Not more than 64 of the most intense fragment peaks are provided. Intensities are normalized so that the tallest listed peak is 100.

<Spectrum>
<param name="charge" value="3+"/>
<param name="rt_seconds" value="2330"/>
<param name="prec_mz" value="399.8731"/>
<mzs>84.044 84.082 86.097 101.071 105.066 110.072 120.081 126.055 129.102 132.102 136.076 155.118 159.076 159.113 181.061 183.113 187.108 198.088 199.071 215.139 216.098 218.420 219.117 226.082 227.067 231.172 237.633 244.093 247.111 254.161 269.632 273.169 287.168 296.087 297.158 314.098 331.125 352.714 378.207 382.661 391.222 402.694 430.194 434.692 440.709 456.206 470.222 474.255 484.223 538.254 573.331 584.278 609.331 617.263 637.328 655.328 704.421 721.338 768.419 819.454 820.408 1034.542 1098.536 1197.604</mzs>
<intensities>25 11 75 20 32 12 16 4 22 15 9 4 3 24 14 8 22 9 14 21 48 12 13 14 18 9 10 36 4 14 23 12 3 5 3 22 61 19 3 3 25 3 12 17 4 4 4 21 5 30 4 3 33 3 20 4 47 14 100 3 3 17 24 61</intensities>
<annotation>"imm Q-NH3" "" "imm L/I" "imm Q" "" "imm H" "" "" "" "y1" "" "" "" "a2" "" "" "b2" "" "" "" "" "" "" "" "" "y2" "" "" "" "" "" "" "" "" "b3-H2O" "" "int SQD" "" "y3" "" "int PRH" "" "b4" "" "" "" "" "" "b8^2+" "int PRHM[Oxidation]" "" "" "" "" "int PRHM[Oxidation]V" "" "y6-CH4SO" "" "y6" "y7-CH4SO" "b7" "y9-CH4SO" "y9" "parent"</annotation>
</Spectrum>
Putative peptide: VSQDPRHM[Oxidation]VL
Confidence: 0.55
Close rivals: SQDPRHM[Oxidation]VLV [0.40]
The evidence is split between these peptides.
Observed mass: 1196.597 Da

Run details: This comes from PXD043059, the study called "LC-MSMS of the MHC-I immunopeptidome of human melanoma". Source organism: Homo sapiens. Tissue or cell lysis in CHAPS buffer, MHC I immunoprecipitation with W6/32 antibody beads, acid elution, C18 stage-tip peptide isolation; nanoLC-MS/MS on Orbitrap (Q Exactive HF / HF-X), positive mode, data-dependent acquisition. Recorded for this sample: extract: MHC class I immunoprecipitated peptides. Proteolytic digestion was not part of the sample preparation.